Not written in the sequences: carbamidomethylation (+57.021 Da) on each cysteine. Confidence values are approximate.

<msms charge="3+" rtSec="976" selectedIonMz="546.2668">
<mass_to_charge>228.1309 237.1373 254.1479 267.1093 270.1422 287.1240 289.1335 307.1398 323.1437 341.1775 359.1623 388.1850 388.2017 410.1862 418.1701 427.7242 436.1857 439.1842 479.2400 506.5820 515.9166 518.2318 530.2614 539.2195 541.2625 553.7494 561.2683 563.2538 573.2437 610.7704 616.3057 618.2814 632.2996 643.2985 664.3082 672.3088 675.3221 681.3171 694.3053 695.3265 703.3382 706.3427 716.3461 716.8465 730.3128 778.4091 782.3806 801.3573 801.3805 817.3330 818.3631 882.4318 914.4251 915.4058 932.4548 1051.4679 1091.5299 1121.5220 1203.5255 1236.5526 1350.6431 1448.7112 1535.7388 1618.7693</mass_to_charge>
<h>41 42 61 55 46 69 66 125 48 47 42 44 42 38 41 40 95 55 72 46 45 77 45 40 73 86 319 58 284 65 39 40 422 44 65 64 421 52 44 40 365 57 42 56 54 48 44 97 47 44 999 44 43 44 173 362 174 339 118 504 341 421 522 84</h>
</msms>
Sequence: TSVLNAHNQVHECK
Certainty: very strong
Modifications: only the fixed ones
Molecular formula: C67H109N23O23S
Mass error: -0.1 ppm
Share of listed intensity explained: 39%
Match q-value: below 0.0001
Source protein: BetA-family choline dehydrogenase (CCNA_01706, A0A0H3C822)
Observed mass: 1635.779 Da
Fragment assignments:
270.1422 b3-18
287.1240 y4^2+
289.1335 y2-18
307.1398 y2
323.1437 int NAH
418.1701 y3-18
436.1857 y3
573.2437 y4
672.3088 y5
675.3221 y11^2+
706.3427 b7-17
716.3461 y12-17^2+
716.8465 y12-17^2+ iso1
914.4251 y7
1051.4679 y8
1236.5526 y10
1448.7112 y12
1535.7388 y13
Apparently also in the isolation window: GTIDAAEEQR [z=2] - y5 632.2996, y6 703.3382, y7 818.3631, b9 915.4058

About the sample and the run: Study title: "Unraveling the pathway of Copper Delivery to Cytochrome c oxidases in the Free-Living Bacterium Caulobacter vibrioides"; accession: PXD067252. The biological source of the sample is Caulobacter vibrioides NA1000. Sample details: strain: NA1000; material: whole cells. Proteolysis: trypsin. Instrument: timsTOF Pro.